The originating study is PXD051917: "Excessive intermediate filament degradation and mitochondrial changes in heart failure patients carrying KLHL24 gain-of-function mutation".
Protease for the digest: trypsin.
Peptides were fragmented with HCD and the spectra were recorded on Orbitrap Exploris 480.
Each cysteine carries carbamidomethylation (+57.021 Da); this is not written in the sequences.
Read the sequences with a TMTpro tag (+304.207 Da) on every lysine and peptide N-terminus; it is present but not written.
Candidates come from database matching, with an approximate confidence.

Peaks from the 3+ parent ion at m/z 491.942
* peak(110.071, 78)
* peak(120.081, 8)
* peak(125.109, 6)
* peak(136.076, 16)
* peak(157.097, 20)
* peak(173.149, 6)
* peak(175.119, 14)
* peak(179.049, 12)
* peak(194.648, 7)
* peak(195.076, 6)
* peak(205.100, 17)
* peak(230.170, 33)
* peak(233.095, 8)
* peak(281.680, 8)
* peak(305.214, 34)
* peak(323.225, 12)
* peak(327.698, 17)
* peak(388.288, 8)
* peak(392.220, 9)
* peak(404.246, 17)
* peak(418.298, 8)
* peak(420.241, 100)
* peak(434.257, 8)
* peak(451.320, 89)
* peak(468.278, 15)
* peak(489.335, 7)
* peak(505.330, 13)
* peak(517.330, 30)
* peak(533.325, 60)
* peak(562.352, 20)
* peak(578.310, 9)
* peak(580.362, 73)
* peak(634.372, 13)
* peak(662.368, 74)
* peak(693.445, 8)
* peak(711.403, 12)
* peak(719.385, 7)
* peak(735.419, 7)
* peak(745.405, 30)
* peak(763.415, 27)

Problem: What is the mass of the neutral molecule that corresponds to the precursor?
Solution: Neutral mass: 1472.804 Da; formula: (m/z − 1.00728) × 3.

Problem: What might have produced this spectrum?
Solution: DIETMEK
How sure: confident

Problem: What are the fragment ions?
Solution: 420.241 = b1 | 451.320 = y1 | 662.368 = b3 | 580.362 = y2 | 533.325 = b2 | 305.214 = whole tag | 745.405 = b4-H2O | 763.415 = b4 | 562.352 = y2-H2O | 205.100 = int TM-CO | 505.330 = a2 | 634.372 = a3 | 711.403 = y3 | 281.680 = y2-H2O++ | 233.095 = int TM | 735.419 = a4